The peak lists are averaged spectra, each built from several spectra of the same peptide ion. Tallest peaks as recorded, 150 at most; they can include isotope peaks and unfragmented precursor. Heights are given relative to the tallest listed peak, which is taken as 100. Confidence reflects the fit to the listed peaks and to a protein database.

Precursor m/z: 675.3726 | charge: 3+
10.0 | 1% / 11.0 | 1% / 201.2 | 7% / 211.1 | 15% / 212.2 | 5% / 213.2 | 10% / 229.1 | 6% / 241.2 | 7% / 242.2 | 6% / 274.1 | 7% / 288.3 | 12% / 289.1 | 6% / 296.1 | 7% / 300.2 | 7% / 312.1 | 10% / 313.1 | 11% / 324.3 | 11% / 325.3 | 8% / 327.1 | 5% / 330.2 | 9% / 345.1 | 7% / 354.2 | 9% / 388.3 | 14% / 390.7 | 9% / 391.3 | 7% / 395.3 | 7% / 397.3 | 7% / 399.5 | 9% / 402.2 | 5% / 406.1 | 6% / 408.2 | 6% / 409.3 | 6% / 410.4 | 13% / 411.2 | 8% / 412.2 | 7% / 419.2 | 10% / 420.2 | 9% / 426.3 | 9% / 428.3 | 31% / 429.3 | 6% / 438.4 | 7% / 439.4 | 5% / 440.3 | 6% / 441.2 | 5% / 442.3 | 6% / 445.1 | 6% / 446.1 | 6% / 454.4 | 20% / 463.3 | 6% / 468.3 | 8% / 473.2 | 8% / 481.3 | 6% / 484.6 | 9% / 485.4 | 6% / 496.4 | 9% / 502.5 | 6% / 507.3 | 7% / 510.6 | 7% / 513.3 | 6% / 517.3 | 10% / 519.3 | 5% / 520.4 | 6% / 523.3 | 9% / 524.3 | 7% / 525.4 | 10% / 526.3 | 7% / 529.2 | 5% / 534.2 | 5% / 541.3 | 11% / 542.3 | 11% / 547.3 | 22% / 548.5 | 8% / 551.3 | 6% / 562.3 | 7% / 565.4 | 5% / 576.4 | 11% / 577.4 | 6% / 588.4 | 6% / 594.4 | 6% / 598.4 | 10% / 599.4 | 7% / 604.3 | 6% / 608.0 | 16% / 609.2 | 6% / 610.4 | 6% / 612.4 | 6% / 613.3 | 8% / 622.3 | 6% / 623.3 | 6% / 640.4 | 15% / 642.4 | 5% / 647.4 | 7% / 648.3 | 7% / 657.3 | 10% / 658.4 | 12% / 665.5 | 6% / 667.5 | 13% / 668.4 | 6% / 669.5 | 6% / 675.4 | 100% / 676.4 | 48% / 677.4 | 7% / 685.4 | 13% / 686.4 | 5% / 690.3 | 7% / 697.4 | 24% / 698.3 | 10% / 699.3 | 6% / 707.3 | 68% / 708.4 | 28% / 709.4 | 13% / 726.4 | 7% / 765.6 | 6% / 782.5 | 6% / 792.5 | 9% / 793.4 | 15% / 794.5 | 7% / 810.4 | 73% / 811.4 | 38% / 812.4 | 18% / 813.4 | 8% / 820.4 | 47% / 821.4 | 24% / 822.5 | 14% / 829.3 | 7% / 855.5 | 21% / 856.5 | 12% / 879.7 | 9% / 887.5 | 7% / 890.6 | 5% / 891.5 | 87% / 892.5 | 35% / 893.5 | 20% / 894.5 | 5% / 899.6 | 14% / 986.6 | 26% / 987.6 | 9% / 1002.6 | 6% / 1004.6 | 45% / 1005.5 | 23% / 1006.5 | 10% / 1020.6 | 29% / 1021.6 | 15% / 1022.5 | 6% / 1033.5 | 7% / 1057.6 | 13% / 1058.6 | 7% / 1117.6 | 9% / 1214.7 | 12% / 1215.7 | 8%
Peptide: DPNTLVGLPLIALC[Carbamidomethyl]QMLR [high, 99%]
PTMs: carbamidomethylation on C14; Theoretical neutral mass: 2023.0958 Da; Share of listed intensity explained: 45%; Protein: 7-methyl-GTP pyrophosphatase (yceF, P0A729); Position in protein: 168-185; Organism: Escherichia coli; Order taken from the database: D1-P2, L17-R18
Identified fragments: b2 at 213.2, y4++ at 274.1, y2 at 288.3, b3 at 327.1, y5++ at 354.2, y3-NH3 at 402.2, y3 at 419.2, b4 at 428.3, b4 isotope at 429.3, b9++ at 454.4, b5-H2O at 523.3, b5 at 541.3, y4 at 547.3, y4 isotope at 548.5, y10++ at 608.0, b6-H2O at 622.3, b6-NH3 at 623.3, b6 at 640.4, y5-NH3 at 690.3, b7 at 697.4, b7 isotope at 698.3, y5 at 707.3, y5 isotope at 708.4, b8-NH3 at 793.4, b8 at 810.4, b8 isotope at 811.4, y6 at 820.4, y6 isotope at 821.4, y7 at 891.5, y7 isotope at 892.5, y8-H2O at 986.6, b10-H2O at 1002.6, y8 at 1004.6, y8 isotope at 1005.5, b10 at 1020.6, b10 isotope at 1021.6, y9 at 1117.6, y10 at 1214.7, y10 isotope at 1215.7

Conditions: Organism of origin: Escherichia coli. The method of fragmentation was HCD. Low-resolution MS/MS; allow 0.5 m/z on fragment masses.